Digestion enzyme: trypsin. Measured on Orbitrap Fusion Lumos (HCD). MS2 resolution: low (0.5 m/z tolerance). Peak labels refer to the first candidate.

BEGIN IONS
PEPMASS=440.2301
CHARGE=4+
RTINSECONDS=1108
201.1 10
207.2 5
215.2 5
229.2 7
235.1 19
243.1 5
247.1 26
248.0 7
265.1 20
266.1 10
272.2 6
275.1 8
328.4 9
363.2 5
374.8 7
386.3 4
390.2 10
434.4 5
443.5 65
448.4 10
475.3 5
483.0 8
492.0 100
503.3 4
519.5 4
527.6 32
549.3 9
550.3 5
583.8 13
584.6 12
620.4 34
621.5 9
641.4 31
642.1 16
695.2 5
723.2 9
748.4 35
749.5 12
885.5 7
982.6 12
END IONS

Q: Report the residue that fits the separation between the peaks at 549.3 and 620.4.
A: Observed 71.1, residue mass 71.0, matched to alanine (A).

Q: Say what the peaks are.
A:
272.2	y2
386.3	y3
549.3	y4
275.1	y4(2+)
620.4	y5
748.4	y6
885.5	y7
443.5	y7(2+)
982.6	y8
492.0	y8(2+)
328.4	y8(3+)
527.6	y9(2+)
583.8	y10(2+)
641.4	y11(2+)
723.2	y12(2+)
550.3	y4 13C
621.5	y5 13C
749.5	y6 13C

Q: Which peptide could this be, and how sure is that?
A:
* AIEYDLAPHKAYNPR [99%]

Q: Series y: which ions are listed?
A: y2, y3, y4, y5, y6, y7, y8, y9, y10, y11 and y12.